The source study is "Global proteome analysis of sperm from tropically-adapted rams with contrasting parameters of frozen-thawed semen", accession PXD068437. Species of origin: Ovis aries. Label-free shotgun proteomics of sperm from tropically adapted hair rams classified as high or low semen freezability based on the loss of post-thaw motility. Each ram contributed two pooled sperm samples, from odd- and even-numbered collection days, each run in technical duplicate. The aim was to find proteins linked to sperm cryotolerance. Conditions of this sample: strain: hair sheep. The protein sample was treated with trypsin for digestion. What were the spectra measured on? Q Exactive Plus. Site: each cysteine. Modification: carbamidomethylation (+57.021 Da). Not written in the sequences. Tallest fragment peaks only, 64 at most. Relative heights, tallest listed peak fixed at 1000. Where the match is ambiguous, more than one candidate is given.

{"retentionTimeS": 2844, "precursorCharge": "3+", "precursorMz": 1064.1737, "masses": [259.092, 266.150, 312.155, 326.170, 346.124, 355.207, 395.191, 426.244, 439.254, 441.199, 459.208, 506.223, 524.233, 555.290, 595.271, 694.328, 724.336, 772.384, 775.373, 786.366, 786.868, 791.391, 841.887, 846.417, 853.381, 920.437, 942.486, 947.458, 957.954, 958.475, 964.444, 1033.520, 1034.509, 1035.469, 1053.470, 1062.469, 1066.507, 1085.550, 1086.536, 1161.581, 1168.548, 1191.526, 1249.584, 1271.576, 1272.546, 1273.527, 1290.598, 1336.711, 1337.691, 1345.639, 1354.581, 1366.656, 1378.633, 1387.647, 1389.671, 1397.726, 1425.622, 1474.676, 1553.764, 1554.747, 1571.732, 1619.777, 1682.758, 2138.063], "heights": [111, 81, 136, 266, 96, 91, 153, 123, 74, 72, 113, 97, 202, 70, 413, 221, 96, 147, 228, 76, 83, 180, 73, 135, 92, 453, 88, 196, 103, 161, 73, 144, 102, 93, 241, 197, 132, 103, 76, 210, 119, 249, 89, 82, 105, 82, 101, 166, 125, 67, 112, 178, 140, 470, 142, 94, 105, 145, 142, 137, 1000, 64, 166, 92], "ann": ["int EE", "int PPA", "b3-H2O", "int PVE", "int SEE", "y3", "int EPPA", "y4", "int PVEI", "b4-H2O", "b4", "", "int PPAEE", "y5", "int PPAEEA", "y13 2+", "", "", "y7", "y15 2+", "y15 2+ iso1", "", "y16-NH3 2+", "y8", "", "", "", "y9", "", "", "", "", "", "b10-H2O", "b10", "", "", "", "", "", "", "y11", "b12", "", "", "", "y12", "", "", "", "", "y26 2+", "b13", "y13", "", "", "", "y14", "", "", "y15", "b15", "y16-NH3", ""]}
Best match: LSEEPPAEEAPVEIQPSPVEDTAGYEAHAK
Reliability: 99%
PTMs: none; Chemical formula: C139H212N34O52; Monoisotopic mass: 3189.4990 Da; Bond coverage: 15 of 29; Taxon: Ovis aries; Observed mass: 3189.499 Da; Order not fixed by the main ion series: L1-E4, P5-A10, P11-V12, I14-Q15, E20-D21, G24-Y25, H28-K30